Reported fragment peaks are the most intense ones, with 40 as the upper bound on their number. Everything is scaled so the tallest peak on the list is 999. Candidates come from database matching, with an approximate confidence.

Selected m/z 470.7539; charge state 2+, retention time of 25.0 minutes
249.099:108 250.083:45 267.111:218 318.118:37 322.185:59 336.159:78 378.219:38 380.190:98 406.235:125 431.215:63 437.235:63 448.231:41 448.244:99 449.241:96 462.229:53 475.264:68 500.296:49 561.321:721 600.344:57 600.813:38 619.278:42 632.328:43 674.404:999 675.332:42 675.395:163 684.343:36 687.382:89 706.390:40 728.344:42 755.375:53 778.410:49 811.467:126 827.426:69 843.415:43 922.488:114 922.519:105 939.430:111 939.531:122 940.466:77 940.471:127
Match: EHILLC(cam)R (high)
Molecular formula: C40H69N13O11S
Monoisotopic mass: 939.4960 Da
Error: -2.9 ppm
Share of listed intensity explained: 57%
Source protein: Elongation factor Tu (tuf, A0A3M7TJ53)
Position in protein: 118-124
Taxon: Chryseobacterium nematophagum
Neutral mass: 939.493 Da
Residues whose order the peaks leave open: L5-R7
What each peak is: 674.40 [y5], 561.32 [y4], 267.11 [b2], 811.47 [y6], 406.24 [y6^2], 249.10 [b2-18], 380.19 [b3], 475.26 [b4-18], 431.22 [y3-17], 500.30 [int ILLC(cam)], 448.23 [y3], 318.12 [y2-17]

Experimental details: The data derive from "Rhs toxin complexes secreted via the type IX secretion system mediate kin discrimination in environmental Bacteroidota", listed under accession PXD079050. The biological source of the sample is Chryseobacterium nematophagum. Conditions of this sample: material: culture supernatant (secreted proteins); time: overnight culture; extract: TCA precipitation. Proteins were digested with trypsin. The peptides were measured on timsTOF HT.